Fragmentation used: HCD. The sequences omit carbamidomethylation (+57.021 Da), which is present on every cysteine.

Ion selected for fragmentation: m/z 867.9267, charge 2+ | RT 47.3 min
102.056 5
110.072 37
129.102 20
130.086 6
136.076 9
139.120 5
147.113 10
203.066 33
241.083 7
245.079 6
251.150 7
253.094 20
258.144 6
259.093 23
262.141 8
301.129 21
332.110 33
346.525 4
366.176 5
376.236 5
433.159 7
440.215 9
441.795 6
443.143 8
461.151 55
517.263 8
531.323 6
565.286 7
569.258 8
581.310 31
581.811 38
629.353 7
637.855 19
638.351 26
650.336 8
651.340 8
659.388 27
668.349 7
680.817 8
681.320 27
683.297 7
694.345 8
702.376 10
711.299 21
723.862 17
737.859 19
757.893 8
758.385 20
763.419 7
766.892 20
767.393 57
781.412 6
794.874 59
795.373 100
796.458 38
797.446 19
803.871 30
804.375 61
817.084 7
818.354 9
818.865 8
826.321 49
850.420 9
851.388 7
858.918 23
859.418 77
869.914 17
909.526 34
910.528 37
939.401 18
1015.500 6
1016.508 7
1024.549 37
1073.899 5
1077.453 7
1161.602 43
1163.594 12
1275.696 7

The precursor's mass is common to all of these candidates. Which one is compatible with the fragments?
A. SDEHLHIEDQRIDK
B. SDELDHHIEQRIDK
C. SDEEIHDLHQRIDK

Candidate C. How many b and y ions does each candidate match? 10 for A, 10 for B and 20 for C.

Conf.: 0.99
What each peak is: 147.113 [y1]; 262.141 [y2]; 531.323 [y4]; 659.388 [y5]; 796.458 [y6]; 909.526 [y7]; 1024.549 [y8]; 1161.602 [y9]; 581.310 [y9++]; 637.855 [y10++]; 702.376 [y11++]; 766.892 [y12++]; 203.066 [b2]; 332.110 [b3]; 461.151 [b4]; 711.299 [b6]; 826.321 [b7]; 939.401 [b8]; 680.817 [b11++]; 794.874 [b13++]; 129.102 [y1-H2O]; 130.086 [y1-NH3]; 757.893 [y12-H2O++]; 758.385 [y12-NH3++]; 443.143 [b4-H2O]; 433.159 [a4]; 683.297 [a6]; 858.918 [prec-H2O++]; 859.418 [prec-NH3++]; 241.083 [internal-EE-H2O]; 245.079 [internal-DE]; 251.150 [internal-IH]; 253.094 [internal-HD]; 259.093 [internal-EE]; 366.176 [internal-IHD]; 102.056 [immonium E]; 110.072 [immonium H]; 581.811 [y9++ iso1]; 795.373 [b13++ iso1]; 910.528 [y7 iso1]